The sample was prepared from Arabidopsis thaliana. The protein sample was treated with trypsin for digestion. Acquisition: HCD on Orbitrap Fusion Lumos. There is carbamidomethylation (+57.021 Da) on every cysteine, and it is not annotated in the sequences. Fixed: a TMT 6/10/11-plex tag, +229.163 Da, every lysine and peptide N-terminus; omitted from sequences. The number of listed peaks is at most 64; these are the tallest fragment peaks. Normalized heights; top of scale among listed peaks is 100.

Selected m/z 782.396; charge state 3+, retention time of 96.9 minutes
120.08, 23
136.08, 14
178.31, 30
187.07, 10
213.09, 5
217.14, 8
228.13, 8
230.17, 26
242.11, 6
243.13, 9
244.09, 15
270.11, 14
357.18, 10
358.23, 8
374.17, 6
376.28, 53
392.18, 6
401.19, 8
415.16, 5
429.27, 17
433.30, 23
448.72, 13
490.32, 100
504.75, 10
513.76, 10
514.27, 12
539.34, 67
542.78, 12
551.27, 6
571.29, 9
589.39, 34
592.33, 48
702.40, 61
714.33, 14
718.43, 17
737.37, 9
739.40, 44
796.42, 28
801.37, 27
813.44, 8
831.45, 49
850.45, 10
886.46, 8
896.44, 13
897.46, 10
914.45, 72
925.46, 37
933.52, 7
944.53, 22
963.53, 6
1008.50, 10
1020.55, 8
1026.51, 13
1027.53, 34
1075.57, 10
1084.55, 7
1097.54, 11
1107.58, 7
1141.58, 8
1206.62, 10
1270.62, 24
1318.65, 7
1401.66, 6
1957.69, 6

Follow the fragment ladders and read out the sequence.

The precursor ion at m/z 782.396 carries charge 3+, so its neutral mass is 2344.166 Da.

y series, C-terminal residue first, counted from water plus a proton (19.018):
y1 376.28: +357.26 = K(+229.16)
y2 539.34: +163.06 = Y
y3 702.40: +163.06 = Y
y4 831.45: +129.05 = E
y5 944.53: +113.08 = L/I
y6 1075.57: +131.04 = M
y? 1318.65: +243.08 = maybe D + Q, or E + N; order not shown
Intact peptide (MH+) less the final y ion: 1026.52 = an unassigned stretch

With a proton (1.007) as the starting point, the b ladder from the N-terminus reads:
b? 551.27: +550.26 = an unassigned stretch
b? 714.33: +163.06 = Y
b? 801.37: +87.04 = S
b? 914.45: +113.08 = L/I
b? 1027.53: +113.08 = L/I
b? 1084.55: +57.02 = G
b? 1141.58: +57.03 = G
b? 1270.62: +129.04 = E
b? 1401.66: +131.04 = M

The steps fix (550.26 Da)YSLLGGEMLEYYK, where a mass stands for residues that they leave open. Each L may be isoleucine.

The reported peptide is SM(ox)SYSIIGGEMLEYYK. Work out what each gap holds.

The gap of 550.26 is (tmt)-SM(ox)S, calculated 550.262.
Total: 2344.174 Da calculated, 2344.166 Da from the precursor.

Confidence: fairly high, 90%
Identified fragments: 136.08 = immonium Y, 187.07 = int GE, 228.13 = int IGG, 230.17 = whole tag, 243.13 = int LE, 244.09 = int GGE, 357.18 = int IGGE, 374.17 = int EML, 376.28 = y1, 539.34 = y2, 551.27 = b3, 702.40 = y3, 714.33 = b4, 737.37 = b5-CH4SO, 801.37 = b5, 813.44 = y4-H2O, 831.45 = y4, 850.45 = b6-CH4SO, 886.46 = a6, 896.44 = b6-H2O, 914.45 = b6, 944.53 = y5, 963.53 = b7-CH4SO, 1020.55 = b8-CH4SO, 1027.53 = b7, 1075.57 = y6, 1084.55 = b8, 1141.58 = b9, 1206.62 = b10-CH4SO, 1270.62 = b10, 1318.65 = y9, 1401.66 = b11